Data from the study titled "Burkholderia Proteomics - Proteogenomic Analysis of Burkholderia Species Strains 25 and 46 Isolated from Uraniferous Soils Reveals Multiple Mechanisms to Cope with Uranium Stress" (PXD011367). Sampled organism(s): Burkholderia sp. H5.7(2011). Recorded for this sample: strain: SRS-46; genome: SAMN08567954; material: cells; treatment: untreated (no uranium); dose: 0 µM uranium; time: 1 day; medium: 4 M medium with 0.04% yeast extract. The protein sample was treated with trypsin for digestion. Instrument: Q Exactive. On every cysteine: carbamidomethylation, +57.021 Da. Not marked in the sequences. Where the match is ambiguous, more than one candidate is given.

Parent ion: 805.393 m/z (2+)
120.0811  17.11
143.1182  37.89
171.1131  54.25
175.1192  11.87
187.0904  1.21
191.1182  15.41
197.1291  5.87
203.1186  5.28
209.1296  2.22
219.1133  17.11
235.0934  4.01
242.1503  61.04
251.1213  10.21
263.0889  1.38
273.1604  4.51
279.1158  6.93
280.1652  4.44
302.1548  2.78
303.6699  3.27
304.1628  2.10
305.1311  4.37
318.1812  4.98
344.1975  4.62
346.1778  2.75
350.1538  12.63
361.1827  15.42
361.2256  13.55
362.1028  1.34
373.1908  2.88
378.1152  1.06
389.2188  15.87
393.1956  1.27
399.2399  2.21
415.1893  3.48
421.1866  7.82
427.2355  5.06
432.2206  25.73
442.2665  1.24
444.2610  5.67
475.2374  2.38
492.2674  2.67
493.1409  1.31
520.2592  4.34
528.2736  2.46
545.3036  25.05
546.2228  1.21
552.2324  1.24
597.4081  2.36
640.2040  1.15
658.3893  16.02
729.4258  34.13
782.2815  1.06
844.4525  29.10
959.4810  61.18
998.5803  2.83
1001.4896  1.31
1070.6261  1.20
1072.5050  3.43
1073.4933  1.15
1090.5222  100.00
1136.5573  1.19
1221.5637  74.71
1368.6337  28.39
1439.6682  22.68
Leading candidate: AVAFMMDDALLAGER (confidence 99%)
Modified residues: none; Chemical formula: C69H112N18O22S2; Bond coverage: 13 of 14; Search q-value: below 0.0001; Order taken from the database: A1-V2
Fragment matches: 120.0811 immonium F, 143.1182 a2, 171.1131 b2, 175.1192 y1, 191.1182 internal AF-CO, 219.1133 internal AF, 235.0934 internal MM-CO, 242.1503 b3, 251.1213 internal FM-CO, 263.0889 internal MM, 279.1158 internal FM, 304.1628 y2, 318.1812 internal VAF, 350.1538 internal AFM, 361.1827 y3, 361.2256 a4, 362.1028 internal MDD, 378.1152 internal MMD, 389.2188 b4, 432.2206 y4, 492.2674 a5, 493.1409 internal MMDD, 520.2592 b5, 528.2736 y5-NH3, 545.3036 y5, 658.3893 y6, 729.4258 y7, 844.4525 y8, 959.4810 y9, 1072.5050 y10-H2O, 1073.4933 y10-NH3, 1090.5222 y10, 1221.5637 y11, 1368.6337 y12, 1439.6682 y13